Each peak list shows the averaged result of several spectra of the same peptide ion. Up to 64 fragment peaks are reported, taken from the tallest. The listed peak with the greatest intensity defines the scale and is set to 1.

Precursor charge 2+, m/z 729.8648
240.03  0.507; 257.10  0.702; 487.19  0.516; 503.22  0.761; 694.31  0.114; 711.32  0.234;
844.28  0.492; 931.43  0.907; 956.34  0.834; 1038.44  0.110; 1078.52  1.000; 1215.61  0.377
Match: DQHFSDLIVEQK
Certainty: 90%
Alternative assignments: none
Theoretical neutral mass: 1457.7151 Da
Intensity explained: 83%
Taxon: Zea mays
Stretches of unproven order: D1-Q2, D6-I8, V9-K12
Assigned peaks:
240.03  0.507 (unknown); 257.10  0.702 (y2-H2O); 487.19  0.516 (unknown); 503.22  0.761 (y4); 694.31  0.114 (unknown); 711.32  0.234 (y6-H2O);
844.28  0.492 (y7); 931.43  0.907 (y8); 956.34  0.834 (b8); 1038.44  0.110 (b9-NH3); 1078.52  1.000 (y9); 1215.61  0.377 (y10)

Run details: Species sampled: Zea mays. Fragmented using HCD. Fragment tolerance: 0.5 m/z.